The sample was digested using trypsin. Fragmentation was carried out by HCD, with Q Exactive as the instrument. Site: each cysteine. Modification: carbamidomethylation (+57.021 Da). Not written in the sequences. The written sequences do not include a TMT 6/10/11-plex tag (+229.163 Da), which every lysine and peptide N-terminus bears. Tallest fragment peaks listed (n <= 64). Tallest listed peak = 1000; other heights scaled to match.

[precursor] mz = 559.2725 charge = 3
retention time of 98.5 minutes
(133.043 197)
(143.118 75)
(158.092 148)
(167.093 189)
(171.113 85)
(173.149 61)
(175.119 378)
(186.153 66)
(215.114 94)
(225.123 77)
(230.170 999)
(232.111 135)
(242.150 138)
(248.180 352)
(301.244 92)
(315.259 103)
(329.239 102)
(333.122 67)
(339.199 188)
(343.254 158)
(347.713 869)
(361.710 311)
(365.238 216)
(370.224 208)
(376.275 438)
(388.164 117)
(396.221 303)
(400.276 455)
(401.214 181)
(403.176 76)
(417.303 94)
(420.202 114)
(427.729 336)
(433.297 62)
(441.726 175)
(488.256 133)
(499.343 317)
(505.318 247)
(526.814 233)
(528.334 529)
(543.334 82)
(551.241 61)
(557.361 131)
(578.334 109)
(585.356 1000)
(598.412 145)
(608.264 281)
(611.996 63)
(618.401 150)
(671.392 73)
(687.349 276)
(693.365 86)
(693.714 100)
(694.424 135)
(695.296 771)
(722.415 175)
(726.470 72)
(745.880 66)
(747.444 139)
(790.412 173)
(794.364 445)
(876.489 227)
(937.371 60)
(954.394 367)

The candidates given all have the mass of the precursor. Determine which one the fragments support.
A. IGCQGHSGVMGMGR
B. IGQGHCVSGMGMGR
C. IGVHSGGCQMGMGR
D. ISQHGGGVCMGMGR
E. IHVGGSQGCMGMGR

B.

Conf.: near certain
Labelled peaks: {"133.043": "imm. C(cam)", "158.092": "y1-NH3", "175.119": "y1", "215.114": "y2-NH3", "230.170": "intact tag", "315.259": "a1", "333.122": "SGMG internal", "343.254": "b1", "361.710": "b5^2+", "400.276": "b2", "403.176": "y4-NH3", "420.202": "y4", "441.726": "b6^2+", "528.334": "b3", "551.241": "y5", "557.361": "a4", "585.356": "b4", "608.264": "y6", "694.424": "a5", "695.296": "y7", "722.415": "b5", "794.364": "y8", "937.371": "y9-NH3", "954.394": "y9"}
Likely co-fragmented peptide: EEAQVTPDSDK, 3+, precursor 559.63. Ions: y1 376.275, b2 488.256, y3 578.334, b4 687.349, y4 693.365, y5 790.412